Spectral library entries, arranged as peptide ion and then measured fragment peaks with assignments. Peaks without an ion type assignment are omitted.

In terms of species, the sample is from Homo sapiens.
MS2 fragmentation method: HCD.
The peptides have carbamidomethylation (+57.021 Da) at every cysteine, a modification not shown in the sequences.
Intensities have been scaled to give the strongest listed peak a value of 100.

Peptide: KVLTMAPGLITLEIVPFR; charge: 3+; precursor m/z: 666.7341
(120.08,8%)[immonium F] (155.08,5%)[int(PG)] (175.12,17%)[y1] (185.17,5%)[int(VL-CO)] (187.14,26%)[int(LT-CO)] (197.13,9%)[int(VP)] (205.10,3%)[int(TM-CO)] (210.12,3%)[y3(2+)] (213.16,4%)[int(VL)] (215.14,25%)[int(LT)]
(217.13,5%)[int(PF-CO)] (233.10,3%)[int(TM)] (243.13,11%)[int(LE)] (245.13,4%)[int(PF)] (268.17,14%)[int(PGL)] (304.13,3%)[int(TMA)] (310.21,4%)[int(IVP)] (341.26,4%)[b3] (344.18,10%)[int(TLE)] (381.25,9%)[int(PGLI)]
(402.21,22%)[y3-NH3] (417.22,3%)[int(LTMA)] (419.24,65%)[y3] (424.30,3%)[b4-H2O] (456.27,5%)[b9(2+)] (457.27,4%)[int(ITLE)] (482.30,5%)[int(PGLIT)] (501.28,4%)[y4-NH3] (518.31,57%)[y4] (535.33,4%)[y9-H2O(2+)]
(554.34,9%)[b11-H2O(2+)] (563.34,9%)[b11(2+)] (573.34,9%)[b5] (616.39,4%)[a6] (626.37,5%)[b6-H2O] (631.39,79%)[y5] (644.38,28%)[b6] (742.43,9%)[y6-H2O] (760.44,100%)[y6] (780.45,3%)[b8-H2O]
(798.46,27%)[b8] (873.52,38%)[y7] (883.55,5%)[a9] (893.54,4%)[b9-H2O] (911.54,56%)[b9] (974.57,51%)[y8] (1024.63,17%)[b10] (1087.66,6%)[y9] (1107.66,14%)[b11-H2O] (1125.67,12%)[b11]
(1367.80,5%)[b13]
Confidence: very high

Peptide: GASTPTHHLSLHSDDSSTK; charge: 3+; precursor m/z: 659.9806
(110.07,24%)[immonium H] (129.07,28%)[b2] (129.10,8%)[y1-H2O] (147.11,6%)[y1] (198.09,18%)[b3-H2O] (216.10,18%)[b3] (248.16,5%)[y2] (299.14,22%)[b4-H2O] (422.23,29%)[y4] (438.69,33%)[y8(2+)]
(495.24,5%)[b10(2+)] (537.25,7%)[y5] (588.28,6%)[y16(3+)] (617.29,7%)[y17(3+)] (653.98,21%)[p-H2O(3+)] (663.82,17%)[y12(2+)] (664.32,21%)[y12(2+) M+1] (732.35,25%)[y13(2+)] (739.31,43%)[y7] (778.85,7%)[b15(2+)]
(779.35,8%)[b15(2+) M+1] (782.87,9%)[y14(2+)] (822.39,19%)[y15-H2O(2+)] (831.40,100%)[y15(2+)] (876.37,24%)[y8] (881.92,18%)[y16(2+)] (925.43,31%)[y17(2+)] (989.48,7%)[b10] (1076.49,17%)[y10] (1102.56,7%)[b11]
(1189.56,18%)[y11] (1326.65,16%)[b13]
Confidence: very high

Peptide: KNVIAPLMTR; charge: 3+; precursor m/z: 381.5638
(158.09,5%)[y1-NH3] (175.12,29%)[y1] (183.15,21%)[int(PL-CO)] (186.12,5%)[int(NV-CO)] (211.14,11%)[int(PL)] (214.12,6%)[int(NV)] (226.12,6%)[b2-NH3] (243.15,7%)[b2] (259.14,11%)[y2-NH3] (276.17,16%)[y2]
(309.18,25%)[y5(2+)] (314.22,3%)[a3] (324.20,9%)[b3-H2O] (325.19,5%)[b3-NH3] (327.20,7%)[int(NVI)] (342.22,21%)[b3] (389.20,4%)[y3-H2O] (390.18,9%)[y3-NH3] (398.24,15%)[int(NVIA)] (407.21,100%)[y3]
(427.31,4%)[a4] (438.27,6%)[b4-NH3] (455.30,27%)[b4] (498.34,11%)[a5] (509.31,7%)[b5-NH3] (520.29,66%)[y4] (526.34,73%)[b5] (600.32,5%)[y5-NH3] (617.35,60%)[y5] (688.38,5%)[y6]
(736.47,3%)[b7]
Confidence: very high

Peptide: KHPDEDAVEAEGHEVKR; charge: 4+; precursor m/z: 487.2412
(110.07,11%)[immonium H] (173.09,8%)[int(EA-CO)] (175.12,21%)[y1] (183.08,5%)[int(EA-H2O)] (187.07,4%)[int(DA)] (195.09,4%)[int(GH)] (201.09,7%)[int(EA)] (201.12,8%)[int(VE-CO)] (213.09,8%)[int(PD)] (229.12,9%)[int(VE)]
(249.13,7%)[b2-NH3] (266.16,16%)[b2] (303.21,8%)[y2] (334.70,13%)[y5(2+)] (342.13,6%)[int(PDE)] (353.15,6%)[b6-NH3(2+)] (361.66,14%)[b6(2+)] (388.17,5%)[b7-H2O(2+)] (397.18,21%)[b7(2+)] (402.28,14%)[y3]
(418.72,14%)[y7-H2O(2+)] (427.73,18%)[y7(2+)] (446.71,5%)[b8(2+)] (457.16,15%)[int(PDED)] (463.25,65%)[y8(2+)] (518.76,81%)[y9-H2O(2+)] (527.77,100%)[y9(2+)] (528.19,10%)[int(PDEDA)] (531.33,25%)[y4] (560.93,11%)[y15(3+)]
(577.30,37%)[y10(2+)] (607.29,7%)[b5] (612.82,11%)[y11(2+)] (668.39,11%)[y5] (670.33,5%)[y12(2+)] (704.30,4%)[b6-H2O] (705.29,5%)[b6-NH3] (722.31,16%)[b6] (725.41,28%)[y6] (775.34,9%)[b7-H2O]
(776.33,12%)[b7-NH3] (793.35,57%)[b7] (854.45,13%)[y7] (892.42,7%)[b8] (925.49,12%)[y8] (1054.53,5%)[y9]
Confidence: very high